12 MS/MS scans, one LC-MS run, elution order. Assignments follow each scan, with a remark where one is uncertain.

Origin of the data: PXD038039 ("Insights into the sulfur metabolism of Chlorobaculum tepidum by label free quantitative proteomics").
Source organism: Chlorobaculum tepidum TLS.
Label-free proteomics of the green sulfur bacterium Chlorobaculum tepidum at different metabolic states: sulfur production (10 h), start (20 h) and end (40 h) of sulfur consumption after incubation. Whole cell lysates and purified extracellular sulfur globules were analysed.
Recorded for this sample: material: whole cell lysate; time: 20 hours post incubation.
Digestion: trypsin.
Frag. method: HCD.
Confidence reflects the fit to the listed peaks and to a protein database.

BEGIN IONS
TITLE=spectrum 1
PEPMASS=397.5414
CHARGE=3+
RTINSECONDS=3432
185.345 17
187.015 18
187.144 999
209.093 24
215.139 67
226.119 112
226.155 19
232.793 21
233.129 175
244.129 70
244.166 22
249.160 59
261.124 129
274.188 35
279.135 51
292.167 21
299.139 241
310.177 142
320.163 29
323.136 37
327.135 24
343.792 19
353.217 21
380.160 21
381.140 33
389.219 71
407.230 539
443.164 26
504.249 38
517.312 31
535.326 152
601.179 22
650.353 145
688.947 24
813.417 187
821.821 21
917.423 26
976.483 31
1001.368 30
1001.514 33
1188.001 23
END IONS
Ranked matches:
* TIYYDKPYK | high, 99%
Elemental formula: C58H83N11O16 | Explained intensity: 81% | Neutral mass: 1189.602 Da
Fragment ions: {"187.144": "a2", "215.139": "b2", "226.155": "int KP", "233.129": "int PY-CO", "244.129": "int DK", "261.124": "int PY", "292.167": "y2-H2O", "299.139": "int YY-CO", "310.177": "y2", "327.135": "int YY", "389.219": "y3-H2O", "407.230": "y3", "504.249": "int YDKP", "517.312": "y4-H2O", "535.326": "y4", "650.353": "y5", "813.417": "y6", "976.483": "y7"}

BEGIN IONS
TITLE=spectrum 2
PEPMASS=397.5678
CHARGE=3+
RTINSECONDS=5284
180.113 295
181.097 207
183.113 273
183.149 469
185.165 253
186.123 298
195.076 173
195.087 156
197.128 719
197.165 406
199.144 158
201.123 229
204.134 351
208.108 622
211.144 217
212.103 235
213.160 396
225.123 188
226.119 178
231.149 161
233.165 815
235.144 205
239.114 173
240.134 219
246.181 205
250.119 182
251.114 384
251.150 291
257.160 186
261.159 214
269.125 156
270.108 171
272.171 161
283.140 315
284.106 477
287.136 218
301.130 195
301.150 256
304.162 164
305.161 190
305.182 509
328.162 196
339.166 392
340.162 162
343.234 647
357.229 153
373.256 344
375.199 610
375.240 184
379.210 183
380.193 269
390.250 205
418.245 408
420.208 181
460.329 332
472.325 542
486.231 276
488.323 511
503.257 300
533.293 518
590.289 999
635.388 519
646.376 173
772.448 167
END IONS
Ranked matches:
* KVFIISQAER | high, 99%
Elemental formula: C54H91N15O15 | Explained intensity: 20% | Neutral mass: 1189.682 Da
Fragment ions: {"211.144": "b2-NH3", "287.136": "y2-NH3", "304.162": "y2", "357.229": "b3-H2O", "375.199": "y3", "375.240": "b3", "460.329": "a4", "486.231": "y4-NH3", "488.323": "b4", "503.257": "y4", "590.289": "y5"}

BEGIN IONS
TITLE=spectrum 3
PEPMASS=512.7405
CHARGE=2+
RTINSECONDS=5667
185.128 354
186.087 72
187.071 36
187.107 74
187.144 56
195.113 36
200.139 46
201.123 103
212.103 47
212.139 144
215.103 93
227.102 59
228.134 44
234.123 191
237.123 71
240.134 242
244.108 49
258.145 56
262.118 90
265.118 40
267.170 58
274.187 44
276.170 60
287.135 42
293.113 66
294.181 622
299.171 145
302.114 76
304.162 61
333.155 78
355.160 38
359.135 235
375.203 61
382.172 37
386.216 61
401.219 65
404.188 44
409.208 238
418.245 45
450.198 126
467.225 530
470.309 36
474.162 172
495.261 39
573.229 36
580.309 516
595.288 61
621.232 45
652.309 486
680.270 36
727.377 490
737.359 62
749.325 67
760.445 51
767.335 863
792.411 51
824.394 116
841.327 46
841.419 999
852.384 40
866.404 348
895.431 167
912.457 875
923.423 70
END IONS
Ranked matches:
* GTVDGWDFK | high, 99%
Elemental formula: C47H65N11O15 | Explained intensity: 34% | Neutral mass: 1023.466 Da
Fragment ions: {"240.134": "b3-H2O", "258.145": "b3", "276.170": "y2-H2O", "294.181": "y2", "355.160": "b4-H2O", "359.135": "int DGW", "409.208": "y3", "474.162": "int DGWD", "595.288": "y4", "652.309": "y5", "749.325": "y6-H2O", "767.335": "y6", "866.404": "y7"}
Probable co-eluting peptide: IANFIYER [z=2] - b2 185.128, b3 299.171, y2 304.162, y3 467.225, y4 580.309, y5 727.377, y6 841.419, y7 912.457

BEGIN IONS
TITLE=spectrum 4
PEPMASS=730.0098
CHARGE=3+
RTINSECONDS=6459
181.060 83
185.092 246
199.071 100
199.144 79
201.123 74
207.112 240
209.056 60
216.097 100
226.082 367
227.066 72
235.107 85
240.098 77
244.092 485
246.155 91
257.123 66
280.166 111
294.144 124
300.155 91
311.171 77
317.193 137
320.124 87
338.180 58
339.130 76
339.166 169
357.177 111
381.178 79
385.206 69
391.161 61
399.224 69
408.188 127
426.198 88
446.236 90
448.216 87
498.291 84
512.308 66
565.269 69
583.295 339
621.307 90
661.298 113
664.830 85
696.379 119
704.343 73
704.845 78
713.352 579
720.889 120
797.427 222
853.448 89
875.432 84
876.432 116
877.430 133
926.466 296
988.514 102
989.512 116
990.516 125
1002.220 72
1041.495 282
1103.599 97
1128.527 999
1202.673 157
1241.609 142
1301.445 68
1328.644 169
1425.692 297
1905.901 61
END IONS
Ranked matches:
* ENLSFGDPSISDETIHEAAR | high, 99%
Elemental formula: C92H142N26O36 | Explained intensity: 67% | Neutral mass: 2187.008 Da
Fragment ions: {"185.092": "int PS", "201.123": "int LS", "207.112": "int SF-CO", "216.097": "a2", "226.082": "b2-H2O", "227.066": "b2-NH3", "235.107": "int SF", "244.092": "b2", "246.155": "y2", "317.193": "y3", "320.124": "int FGD", "339.166": "b3-H2O", "357.177": "b3", "385.206": "int PSIS", "426.198": "b4-H2O", "446.236": "y4", "583.295": "y5", "621.307": "y11^2", "664.830": "y12^2", "696.379": "y6", "704.343": "y13-H2O^2", "704.845": "y13-NH3^2", "713.352": "y13^2", "797.427": "y7", "926.466": "y8", "1041.495": "y9", "1128.527": "y10", "1241.609": "y11", "1328.644": "y12", "1425.692": "y13"}

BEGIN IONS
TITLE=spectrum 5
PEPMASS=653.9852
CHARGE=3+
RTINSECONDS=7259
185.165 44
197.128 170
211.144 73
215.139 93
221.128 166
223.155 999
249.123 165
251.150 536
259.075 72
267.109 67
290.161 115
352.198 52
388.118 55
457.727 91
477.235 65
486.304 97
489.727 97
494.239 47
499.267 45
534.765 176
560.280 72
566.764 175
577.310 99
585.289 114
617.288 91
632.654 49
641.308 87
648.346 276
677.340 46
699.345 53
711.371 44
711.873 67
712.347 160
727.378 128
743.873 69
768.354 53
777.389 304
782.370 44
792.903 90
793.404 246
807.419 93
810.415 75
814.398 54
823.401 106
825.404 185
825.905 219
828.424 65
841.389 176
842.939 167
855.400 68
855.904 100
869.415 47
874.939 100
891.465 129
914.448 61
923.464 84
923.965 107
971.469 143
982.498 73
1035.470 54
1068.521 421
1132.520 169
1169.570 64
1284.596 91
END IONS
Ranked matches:
* HITFLDTPGHEAFTAM[+15.9949]R | high, 99%
Elemental formula: C87H130N24O26S | Explained intensity: 64% | Neutral mass: 1958.934 Da
Fragment ions: {"223.155": "a2", "251.150": "b2", "352.198": "b3", "457.727": "y8-CH4SO^2", "477.235": "int TFLD", "489.727": "y8^2", "494.239": "y4", "499.267": "b4", "534.765": "y10-CH4SO^2", "560.280": "b10^2", "566.764": "y10^2", "577.310": "y5-CH4SO", "585.289": "y11-CH4SO^2", "617.288": "y11^2", "632.654": "precursor-CH4SO^3", "641.308": "y5", "648.346": "y6-CH4SO", "712.347": "y6", "727.378": "b6", "777.389": "y7-CH4SO", "810.415": "b7-H2O", "823.401": "y15-CH4SO^2", "828.424": "b7", "841.389": "y7", "855.400": "y15^2", "855.904": "y15^2+i", "914.448": "y8-CH4SO", "971.469": "y9-CH4SO", "982.498": "b9", "1035.470": "y9", "1068.521": "y10-CH4SO", "1132.520": "y10", "1169.570": "y11-CH4SO", "1284.596": "y12-CH4SO"}

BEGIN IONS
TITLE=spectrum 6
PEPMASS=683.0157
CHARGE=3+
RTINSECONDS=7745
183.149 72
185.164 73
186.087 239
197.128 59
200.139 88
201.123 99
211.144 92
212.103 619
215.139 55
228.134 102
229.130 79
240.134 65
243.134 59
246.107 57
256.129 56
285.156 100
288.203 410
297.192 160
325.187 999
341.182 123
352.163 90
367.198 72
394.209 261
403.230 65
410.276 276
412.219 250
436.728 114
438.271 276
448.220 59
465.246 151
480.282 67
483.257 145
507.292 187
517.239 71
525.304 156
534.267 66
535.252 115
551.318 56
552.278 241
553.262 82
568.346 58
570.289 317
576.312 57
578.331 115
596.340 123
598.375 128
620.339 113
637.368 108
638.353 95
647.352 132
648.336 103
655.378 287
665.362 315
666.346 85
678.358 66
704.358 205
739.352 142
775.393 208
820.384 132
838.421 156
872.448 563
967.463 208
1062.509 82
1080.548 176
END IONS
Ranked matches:
* LKNEGYDIELPASVDDLR | fairly high, 90%
Elemental formula: C89H143N23O32 | Explained intensity: 17% | Neutral mass: 2046.025 Da
Fragment ions: {"288.203": "y2", "403.230": "y3", "436.728": "y8^2", "704.358": "y6", "775.393": "y7", "820.384": "b7", "872.448": "y8", "1062.509": "b9"}

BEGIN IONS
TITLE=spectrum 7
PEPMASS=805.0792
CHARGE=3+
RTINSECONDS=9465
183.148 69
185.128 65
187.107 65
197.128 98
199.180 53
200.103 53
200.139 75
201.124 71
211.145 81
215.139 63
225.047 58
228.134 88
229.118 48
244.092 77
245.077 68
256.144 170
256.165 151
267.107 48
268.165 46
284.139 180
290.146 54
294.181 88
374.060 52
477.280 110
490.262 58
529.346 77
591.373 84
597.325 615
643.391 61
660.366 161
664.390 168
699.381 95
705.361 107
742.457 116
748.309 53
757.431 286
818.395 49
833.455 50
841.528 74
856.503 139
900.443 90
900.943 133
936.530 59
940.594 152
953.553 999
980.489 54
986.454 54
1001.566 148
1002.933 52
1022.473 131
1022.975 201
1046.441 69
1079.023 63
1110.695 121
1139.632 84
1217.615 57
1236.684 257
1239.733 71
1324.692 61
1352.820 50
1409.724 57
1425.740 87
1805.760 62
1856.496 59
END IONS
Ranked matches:
* VSVDFDQGESLPWPVNNGVVVR | fairly high, 90%
Elemental formula: C108H165N29O34 | Explained intensity: 33% | Neutral mass: 2412.216 Da
Fragment ions: {"187.107": "b2", "256.165": "int GVV", "268.165": "b3-H2O", "477.280": "y9^2", "529.346": "y5", "643.391": "y6", "757.431": "y7", "856.503": "y8", "936.530": "y9-NH3", "953.553": "y9", "1046.441": "b10-H2O", "1139.632": "y10", "1236.684": "y11"}

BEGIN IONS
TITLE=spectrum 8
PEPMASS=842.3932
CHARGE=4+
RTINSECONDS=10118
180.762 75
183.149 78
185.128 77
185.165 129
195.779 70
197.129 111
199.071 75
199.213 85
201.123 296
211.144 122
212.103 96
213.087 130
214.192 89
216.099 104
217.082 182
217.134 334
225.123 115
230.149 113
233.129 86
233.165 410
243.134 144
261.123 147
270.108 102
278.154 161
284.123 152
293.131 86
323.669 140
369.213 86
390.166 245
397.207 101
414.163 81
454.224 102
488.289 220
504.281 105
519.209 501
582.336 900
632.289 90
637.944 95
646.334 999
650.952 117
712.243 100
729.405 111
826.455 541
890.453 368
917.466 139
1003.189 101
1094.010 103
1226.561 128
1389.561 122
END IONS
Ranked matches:
* FLNGTDPSDDPLKSAWETATDTNPFPAVM[+15.9949]GR | low, 60%
* none of these | low, 40%
Neutral mass: 3365.544 Da
Fragment ions: {"233.165": "a2", "323.669": "y6^2", "397.207": "y7^2", "582.336": "y6-CH4SO", "646.334": "y6", "729.405": "y7-CH4SO", "826.455": "y8-CH4SO", "890.453": "y8"}

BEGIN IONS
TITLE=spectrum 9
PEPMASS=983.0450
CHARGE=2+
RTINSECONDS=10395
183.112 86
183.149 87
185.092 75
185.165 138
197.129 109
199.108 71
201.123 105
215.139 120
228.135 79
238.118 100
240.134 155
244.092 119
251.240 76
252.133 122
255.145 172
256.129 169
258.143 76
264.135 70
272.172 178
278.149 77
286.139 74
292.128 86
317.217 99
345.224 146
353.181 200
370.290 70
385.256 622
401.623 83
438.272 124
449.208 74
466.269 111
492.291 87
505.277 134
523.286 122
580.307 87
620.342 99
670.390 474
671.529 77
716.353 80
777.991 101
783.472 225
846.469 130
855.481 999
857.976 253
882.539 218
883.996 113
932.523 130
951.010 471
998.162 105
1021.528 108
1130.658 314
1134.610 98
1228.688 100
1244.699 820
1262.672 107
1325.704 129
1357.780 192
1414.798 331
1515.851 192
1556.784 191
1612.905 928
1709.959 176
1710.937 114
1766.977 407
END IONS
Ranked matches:
* TPGPPTGINFTVIGLDLPR | high, 99%
Elemental formula: C90H145N23O26 | Explained intensity: 64% | Neutral mass: 1964.075 Da
Fragment ions: {"183.112": "int TV-H2O", "199.108": "b2", "201.123": "int TV", "228.135": "a3", "238.118": "b3-H2O", "252.133": "int PGP", "255.145": "y2-NH3", "256.129": "b3", "272.172": "y2", "286.139": "int GLD", "353.181": "b4", "385.256": "y3", "466.269": "int PPTGI", "580.307": "int PPTGIN", "670.390": "y6", "783.472": "y7", "855.481": "y16^2", "882.539": "y8", "883.996": "y17^2", "932.523": "y18^2", "1130.658": "y10", "1244.699": "y11", "1357.780": "y12", "1414.798": "y13", "1515.851": "y14", "1612.905": "y15", "1709.959": "y16", "1766.977": "y17"}

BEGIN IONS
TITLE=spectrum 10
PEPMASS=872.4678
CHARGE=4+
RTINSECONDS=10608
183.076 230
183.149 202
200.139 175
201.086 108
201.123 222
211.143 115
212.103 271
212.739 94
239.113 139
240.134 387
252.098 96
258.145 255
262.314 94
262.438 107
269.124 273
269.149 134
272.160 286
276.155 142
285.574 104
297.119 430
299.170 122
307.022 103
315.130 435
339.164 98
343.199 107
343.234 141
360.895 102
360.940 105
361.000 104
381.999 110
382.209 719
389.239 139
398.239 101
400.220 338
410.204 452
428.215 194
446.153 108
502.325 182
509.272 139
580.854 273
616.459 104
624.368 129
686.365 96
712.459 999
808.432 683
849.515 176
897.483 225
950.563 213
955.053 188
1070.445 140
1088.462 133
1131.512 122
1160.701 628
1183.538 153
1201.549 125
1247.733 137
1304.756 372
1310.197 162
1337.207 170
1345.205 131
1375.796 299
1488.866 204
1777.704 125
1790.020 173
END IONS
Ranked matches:
* EAGGIVTGIAGSDDVFAHTSILAGSPLTHPLLLEK | fairly high, 90%
Elemental formula: C156H252N40O50 | Explained intensity: 59% | Neutral mass: 3485.842 Da
Fragment ions: {"183.076": "b2-H2O", "183.149": "int PL-CO", "201.086": "b2", "201.123": "int VT", "211.143": "int PL", "239.113": "int HT", "258.145": "y2-H2O", "272.160": "int TGI", "276.155": "y2", "297.119": "b4-H2O", "299.170": "int AGGI", "315.130": "b4", "343.199": "int TGIA", "389.239": "y3", "400.220": "a5", "410.204": "b5-H2O", "428.215": "b5", "502.325": "y4", "509.272": "b6-H2O", "580.854": "y10^2", "624.368": "y11^2", "712.459": "y6", "849.515": "y7", "950.563": "y8", "955.053": "y18-H2O^2", "1160.701": "y10", "1247.733": "y11", "1304.756": "y12", "1345.205": "y26^2", "1375.796": "y13", "1488.866": "y14", "1790.020": "y17"}

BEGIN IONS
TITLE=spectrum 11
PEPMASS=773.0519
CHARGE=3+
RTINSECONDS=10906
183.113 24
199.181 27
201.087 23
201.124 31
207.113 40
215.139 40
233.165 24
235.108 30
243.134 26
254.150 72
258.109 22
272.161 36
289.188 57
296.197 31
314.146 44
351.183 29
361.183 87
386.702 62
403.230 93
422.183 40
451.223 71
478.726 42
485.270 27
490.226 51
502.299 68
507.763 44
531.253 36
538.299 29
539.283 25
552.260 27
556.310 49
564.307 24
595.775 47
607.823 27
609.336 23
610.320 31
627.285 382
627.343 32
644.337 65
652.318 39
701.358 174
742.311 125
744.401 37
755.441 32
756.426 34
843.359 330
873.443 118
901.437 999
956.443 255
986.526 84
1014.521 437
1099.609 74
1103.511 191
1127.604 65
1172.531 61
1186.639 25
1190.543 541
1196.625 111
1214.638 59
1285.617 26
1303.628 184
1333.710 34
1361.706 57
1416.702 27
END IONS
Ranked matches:
* [+42.0106]-LDKQRM[+15.9949]AILNTQGADSQVDR | low, 60%
* none of these | low, 40%
Neutral mass: 2316.134 Da
Fragment ions: {"243.134": "a2", "564.307": "b9^2", "595.775": "y11^2", "652.318": "y12^2", "1014.521": "b8", "1127.604": "b9", "1172.531": "y11-H2O", "1190.543": "y11", "1285.617": "y12-H2O", "1303.628": "y12", "1416.702": "y13"}

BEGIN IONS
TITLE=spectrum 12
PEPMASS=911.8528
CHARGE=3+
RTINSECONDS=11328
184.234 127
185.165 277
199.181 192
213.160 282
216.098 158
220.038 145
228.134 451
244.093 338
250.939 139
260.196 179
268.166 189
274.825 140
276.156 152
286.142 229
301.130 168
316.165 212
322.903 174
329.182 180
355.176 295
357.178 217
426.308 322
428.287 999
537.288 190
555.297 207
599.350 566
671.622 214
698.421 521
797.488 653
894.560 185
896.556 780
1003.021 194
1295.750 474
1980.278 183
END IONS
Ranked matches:
* KLLAPAWISPFAWNEIVVVGNPALK | fairly high, 90%
Elemental formula: C133H205N31O31 | Explained intensity: 66% | Neutral mass: 2732.537 Da
Fragment ions: {"185.165": "int IV-CO", "213.160": "int IV", "216.098": "int NE-CO", "244.093": "int NE", "260.196": "y2", "301.130": "int WN", "316.165": "int PFA", "355.176": "int PAW", "357.178": "int NEI", "426.308": "b4", "428.287": "y4", "599.350": "y6", "698.421": "y7", "797.488": "y8", "896.556": "y9", "1295.750": "b12"}